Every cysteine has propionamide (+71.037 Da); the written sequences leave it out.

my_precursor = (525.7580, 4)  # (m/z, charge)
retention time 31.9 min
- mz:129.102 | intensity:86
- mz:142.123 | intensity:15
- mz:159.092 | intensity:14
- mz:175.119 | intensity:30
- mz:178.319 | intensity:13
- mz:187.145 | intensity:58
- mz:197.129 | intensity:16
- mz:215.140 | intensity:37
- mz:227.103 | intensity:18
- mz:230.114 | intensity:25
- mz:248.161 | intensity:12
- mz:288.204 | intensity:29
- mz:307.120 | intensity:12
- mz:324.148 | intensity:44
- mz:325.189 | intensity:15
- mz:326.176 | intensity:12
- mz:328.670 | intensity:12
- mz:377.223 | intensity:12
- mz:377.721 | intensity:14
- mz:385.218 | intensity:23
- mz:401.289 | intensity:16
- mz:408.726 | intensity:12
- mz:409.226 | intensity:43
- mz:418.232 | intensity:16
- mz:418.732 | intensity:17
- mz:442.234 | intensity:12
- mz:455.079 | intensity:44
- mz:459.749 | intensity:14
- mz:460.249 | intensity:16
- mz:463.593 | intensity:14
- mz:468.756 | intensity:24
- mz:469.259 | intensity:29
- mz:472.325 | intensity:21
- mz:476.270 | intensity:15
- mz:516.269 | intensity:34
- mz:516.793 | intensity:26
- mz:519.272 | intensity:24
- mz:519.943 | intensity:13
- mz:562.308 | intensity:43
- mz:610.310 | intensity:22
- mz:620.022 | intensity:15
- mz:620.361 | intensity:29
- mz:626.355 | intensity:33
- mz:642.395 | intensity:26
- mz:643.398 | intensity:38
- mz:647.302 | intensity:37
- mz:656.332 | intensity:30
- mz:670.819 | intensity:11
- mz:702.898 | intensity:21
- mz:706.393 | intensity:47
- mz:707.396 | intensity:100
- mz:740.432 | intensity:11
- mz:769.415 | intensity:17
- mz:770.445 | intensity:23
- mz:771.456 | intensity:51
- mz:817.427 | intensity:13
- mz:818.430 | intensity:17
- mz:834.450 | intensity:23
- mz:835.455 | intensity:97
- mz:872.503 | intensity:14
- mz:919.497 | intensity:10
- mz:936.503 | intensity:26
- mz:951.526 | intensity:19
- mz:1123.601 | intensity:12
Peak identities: 129.102 is y1-H2O | 248.161 is y2 | 385.218 is y3 | 516.269 is y4 | 610.310 is b6-NH3 | 740.432 is b7
Call: KLQEAGIHTCN(deam)GLM(ox)MHTK (possible)

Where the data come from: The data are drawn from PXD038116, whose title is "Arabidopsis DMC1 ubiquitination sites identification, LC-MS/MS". Sample details: organism: Arabidopsis thaliana; material: recombinant DMC1 protein purified from Escherichia coli; treatment: in vitro ubiquitination assay. Enzyme used for proteolysis: trypsin. Instrument of acquisition: Orbitrap Fusion Lumos.